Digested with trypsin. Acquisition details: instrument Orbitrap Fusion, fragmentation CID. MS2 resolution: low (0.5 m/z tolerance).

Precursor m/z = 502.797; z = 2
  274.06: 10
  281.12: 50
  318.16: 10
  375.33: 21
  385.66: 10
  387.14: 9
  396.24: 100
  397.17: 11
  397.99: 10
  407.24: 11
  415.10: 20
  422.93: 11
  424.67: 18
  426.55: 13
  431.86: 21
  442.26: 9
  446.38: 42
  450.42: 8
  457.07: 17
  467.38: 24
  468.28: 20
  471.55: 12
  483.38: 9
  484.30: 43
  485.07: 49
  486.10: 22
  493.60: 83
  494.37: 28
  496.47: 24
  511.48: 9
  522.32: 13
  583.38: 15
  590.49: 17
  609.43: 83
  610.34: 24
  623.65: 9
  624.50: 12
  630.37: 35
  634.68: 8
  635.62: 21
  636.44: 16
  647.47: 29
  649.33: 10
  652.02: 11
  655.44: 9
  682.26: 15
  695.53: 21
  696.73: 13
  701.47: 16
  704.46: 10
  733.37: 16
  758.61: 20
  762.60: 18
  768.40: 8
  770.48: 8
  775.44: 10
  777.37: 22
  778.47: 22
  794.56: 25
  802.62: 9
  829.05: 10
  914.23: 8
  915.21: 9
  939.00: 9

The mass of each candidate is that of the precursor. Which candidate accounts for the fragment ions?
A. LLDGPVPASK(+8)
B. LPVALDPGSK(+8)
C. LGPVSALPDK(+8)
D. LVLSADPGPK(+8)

B fits best.

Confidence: very strong, 99%
Fragment annotation: 396.24 y4; 397.17 y4 13C; 446.38 y9^2; 493.60 precursor-H2O^2; 511.48 y5; 609.43 b6; 610.34 b6 13C; 624.50 y6; 695.53 y7; 794.56 y8